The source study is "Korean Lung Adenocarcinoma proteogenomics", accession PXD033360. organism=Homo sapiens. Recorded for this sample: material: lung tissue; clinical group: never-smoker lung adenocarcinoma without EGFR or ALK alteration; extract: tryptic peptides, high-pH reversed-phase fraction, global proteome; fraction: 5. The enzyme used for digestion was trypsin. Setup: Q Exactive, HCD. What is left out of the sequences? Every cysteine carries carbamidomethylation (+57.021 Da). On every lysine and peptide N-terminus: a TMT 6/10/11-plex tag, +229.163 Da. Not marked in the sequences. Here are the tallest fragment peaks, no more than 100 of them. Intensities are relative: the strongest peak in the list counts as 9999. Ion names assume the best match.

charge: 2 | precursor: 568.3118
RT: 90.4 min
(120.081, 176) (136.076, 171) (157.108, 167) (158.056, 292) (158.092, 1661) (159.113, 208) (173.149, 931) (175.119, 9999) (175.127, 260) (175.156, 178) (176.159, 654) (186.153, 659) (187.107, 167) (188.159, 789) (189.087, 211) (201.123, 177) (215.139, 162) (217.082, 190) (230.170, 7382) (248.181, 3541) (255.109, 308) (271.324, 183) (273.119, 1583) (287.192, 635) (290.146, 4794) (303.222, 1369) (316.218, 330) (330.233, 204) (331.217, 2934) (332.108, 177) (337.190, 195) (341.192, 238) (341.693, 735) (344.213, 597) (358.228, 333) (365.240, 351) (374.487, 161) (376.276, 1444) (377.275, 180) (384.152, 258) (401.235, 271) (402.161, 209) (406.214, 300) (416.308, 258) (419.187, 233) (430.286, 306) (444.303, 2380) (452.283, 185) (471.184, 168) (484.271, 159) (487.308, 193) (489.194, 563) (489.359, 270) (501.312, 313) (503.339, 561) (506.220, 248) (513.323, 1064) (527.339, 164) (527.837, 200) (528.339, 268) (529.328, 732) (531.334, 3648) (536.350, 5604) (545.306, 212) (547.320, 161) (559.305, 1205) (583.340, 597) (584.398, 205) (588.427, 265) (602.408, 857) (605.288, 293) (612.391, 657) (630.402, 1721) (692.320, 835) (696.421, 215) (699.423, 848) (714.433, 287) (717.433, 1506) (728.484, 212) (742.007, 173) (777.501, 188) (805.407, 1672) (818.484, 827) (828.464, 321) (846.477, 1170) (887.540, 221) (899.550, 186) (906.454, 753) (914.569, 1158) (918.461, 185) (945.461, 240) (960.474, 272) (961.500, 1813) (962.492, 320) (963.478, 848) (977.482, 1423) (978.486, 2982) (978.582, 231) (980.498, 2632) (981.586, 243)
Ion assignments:
175.119	y1
290.146	y2
419.187	y3
506.220	y4
605.288	y5
692.320	y6
805.407	y7
331.217	b1
444.303	b2
531.334	b3
630.402	b4
717.433	b5
846.477	b6
961.500	b7
157.108	y1-H2O
158.092	y1-NH3
273.119	y2-NH3
402.161	y3-NH3
489.194	y4-NH3
513.323	b3-H2O
612.391	b4-H2O
699.423	b5-H2O
828.464	b6-H2O
303.222	a1
416.308	a2
503.339	a3
602.408	a4
818.484	a6
559.305	precursor-H2O 2+
159.113	internal SV-CO
187.107	internal SV
189.087	internal SE-CO
201.123	internal LS
217.082	internal SE
332.108	internal SED
230.170	tag ion
Likeliest peptide: TLSVSEDR [very strong]
Mods: only the fixed ones; Chemical formula: C44[13C]4H83N12[15N]O18; Mass error: +0.6 ppm; Explained intensity: 59%; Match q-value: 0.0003; Protein match: F-box/WD repeat-containing protein 2 (FBXW2, Q9UKT8); Order not fixed by the main ion series: none